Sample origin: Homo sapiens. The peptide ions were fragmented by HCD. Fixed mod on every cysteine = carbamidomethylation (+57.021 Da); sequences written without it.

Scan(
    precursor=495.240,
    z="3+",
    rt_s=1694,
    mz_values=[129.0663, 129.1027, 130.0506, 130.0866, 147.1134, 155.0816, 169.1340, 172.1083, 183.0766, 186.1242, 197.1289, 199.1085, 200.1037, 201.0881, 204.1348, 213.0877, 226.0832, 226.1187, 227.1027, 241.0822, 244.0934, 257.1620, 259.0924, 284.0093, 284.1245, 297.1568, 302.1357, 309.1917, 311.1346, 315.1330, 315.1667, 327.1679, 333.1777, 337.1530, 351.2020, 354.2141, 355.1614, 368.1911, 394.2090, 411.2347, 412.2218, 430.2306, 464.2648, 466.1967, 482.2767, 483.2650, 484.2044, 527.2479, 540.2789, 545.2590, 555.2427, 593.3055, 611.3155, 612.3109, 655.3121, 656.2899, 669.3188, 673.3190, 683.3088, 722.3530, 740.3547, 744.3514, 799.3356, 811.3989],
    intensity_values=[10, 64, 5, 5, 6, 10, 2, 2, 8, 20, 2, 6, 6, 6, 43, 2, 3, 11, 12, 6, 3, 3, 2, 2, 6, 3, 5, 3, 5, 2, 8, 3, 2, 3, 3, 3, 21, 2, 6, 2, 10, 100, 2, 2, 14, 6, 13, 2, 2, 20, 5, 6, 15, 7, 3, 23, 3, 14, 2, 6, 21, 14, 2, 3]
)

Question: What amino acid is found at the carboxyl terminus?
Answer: Lysine, K.

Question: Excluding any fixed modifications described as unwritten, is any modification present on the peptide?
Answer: No modification to report.

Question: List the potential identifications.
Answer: AGKPGAEEAQDPEGK, probability 0.99

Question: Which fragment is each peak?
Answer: b2 (129.0663), y1-H2O (129.1027), y1-NH3 (130.0866), y1 (147.1134), int(PG) (155.0816), int(AQ-CO) (172.1083), int(AE-H2O) (183.0766), y2-H2O (186.1242), int(PE-CO) (199.1085), int(AQ) (200.1037), int(AE) (201.0881), y2 (204.1348), int(DP) (213.0877), int(PGA) (226.1187), int(PE) (227.1027), int(EE-H2O) (241.0822), int(QD) (244.0934), b3 (257.1620), int(EE) (259.0924), int(PEG) (284.1245), b7-H2O^2 (297.1568), int(AQD) (315.1330), y3-H2O (315.1667), y3 (333.1777), b4 (354.2141), int(PGAE) (355.1614), b5-NH3 (394.2090), b5 (411.2347), y4-H2O (412.2218), y4 (430.2306), b6-H2O (464.2648), b6 (482.2767), int(PGAEE) (484.2044), y5-H2O (527.2479), y5 (545.2590), int(PGAEEA) (555.2427), b7-H2O (593.3055), b7 (611.3155), y6-H2O (655.3121), y6-NH3 (656.2899), y13-H2O^2 (669.3188), y6 (673.3190), b8-H2O (722.3530), b8 (740.3547), y7 (744.3514), b9 (811.3989)

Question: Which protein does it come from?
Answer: Chromogranin-A (CHGA, P10645), residues 280 to 294.

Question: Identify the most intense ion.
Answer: m/z 430.2306 is assigned as y4, that is, the last 4 residues (PEGK), charge 1+.

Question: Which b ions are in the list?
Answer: b2, b3, b4, b5, b6, b7, b8 and b9.